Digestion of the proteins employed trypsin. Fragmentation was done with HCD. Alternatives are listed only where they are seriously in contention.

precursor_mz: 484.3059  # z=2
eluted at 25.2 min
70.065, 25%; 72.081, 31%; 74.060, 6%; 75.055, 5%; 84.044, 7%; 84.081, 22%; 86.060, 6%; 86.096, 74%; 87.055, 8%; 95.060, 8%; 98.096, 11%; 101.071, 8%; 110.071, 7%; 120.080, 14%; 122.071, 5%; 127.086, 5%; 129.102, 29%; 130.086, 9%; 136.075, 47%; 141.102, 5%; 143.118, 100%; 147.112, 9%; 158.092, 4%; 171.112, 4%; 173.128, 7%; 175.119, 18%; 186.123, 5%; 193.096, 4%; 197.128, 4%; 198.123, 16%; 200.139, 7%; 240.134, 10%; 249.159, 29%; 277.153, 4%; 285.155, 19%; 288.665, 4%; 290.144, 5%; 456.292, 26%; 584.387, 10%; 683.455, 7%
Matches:
1) (+57.02)-LNVKPLAR [0.80]
Measured neutral mass: 966.597 Da
Peak labels: 70.065 is Imm-P | 72.081 is Imm-V | 84.081 is Imm-K-NH3 | 86.096 is Imm-L/I | 87.055 is Imm-N | 143.118 is a1 | 158.092 is y1-NH3 | 171.112 is b1 | 175.119 is y1 | 285.155 is b2 | 456.292 is y4 | 584.387 is y5 | 683.455 is y6